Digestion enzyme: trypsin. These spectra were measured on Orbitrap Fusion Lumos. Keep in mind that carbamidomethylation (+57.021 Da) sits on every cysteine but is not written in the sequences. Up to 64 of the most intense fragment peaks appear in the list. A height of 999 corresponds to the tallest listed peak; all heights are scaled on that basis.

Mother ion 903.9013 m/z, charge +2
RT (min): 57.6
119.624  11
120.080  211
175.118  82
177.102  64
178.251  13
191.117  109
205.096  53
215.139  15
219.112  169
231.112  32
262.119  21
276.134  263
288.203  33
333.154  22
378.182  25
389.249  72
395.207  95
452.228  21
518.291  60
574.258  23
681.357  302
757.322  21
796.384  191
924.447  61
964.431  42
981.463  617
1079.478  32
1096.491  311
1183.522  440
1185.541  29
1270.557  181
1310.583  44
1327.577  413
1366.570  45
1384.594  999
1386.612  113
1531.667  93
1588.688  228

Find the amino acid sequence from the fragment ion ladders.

Precursor: m/z 903.9013; charge: 2+; neutral mass: 1805.788 Da.

y ions in order from the C-terminus, measured from water plus a proton (19.018):
y1 175.118: +156.100 = R
y2 288.203: +113.085 = L/I
y3 389.249: +101.046 = T
y4 518.291: +129.042 = E
y5 681.357: +163.066 = Y
y6 796.384: +115.027 = D
y7 924.447: +128.063 = Q
y8 981.463: +57.016 = G
y9 1096.491: +115.028 = D
y10 1183.522: +87.031 = S
y11 1270.557: +87.035 = S
y12 1327.577: +57.020 = G
y13 1384.594: +57.017 = G
y14 1531.667: +147.073 = F
y15 1588.688: +57.021 = G
Delta (MH+ - last y): 218.11 = a gap that could be A + F

With a proton (1.007) as the starting point, the b ladder from the N-terminus reads:
b2 219.112: +218.105 = a gap that could be A + F
b3 276.134: +57.022 = G

Putting the steps together: (218.105 Da)GFGGSSDGQDYETLR. This is not a full sequence. Read L as L or I.

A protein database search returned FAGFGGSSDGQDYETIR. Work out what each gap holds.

FA accounts for the 218.105 gap (calc. 218.106).
Total: 1805.786 Da calculated, 1805.788 Da from the precursor.

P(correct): 0.99
Marked peaks: imm F (120.080), y1 (175.118), int(GF-CO) (177.102), a2 (191.117), int(GF) (205.096), int(TI) (215.139), b2 (219.112), int(GFG) (262.119), b3 (276.134), y2 (288.203), int(AGFG) (333.154), y3 (389.249), y4 (518.291), y5 (681.357), y6 (796.384), y7 (924.447), y8-NH3 (964.431), y8 (981.463), y9 (1096.491), y10 (1183.522), y11 (1270.557), y12 (1327.577), y13 (1384.594), y14 (1531.667), y15 (1588.688)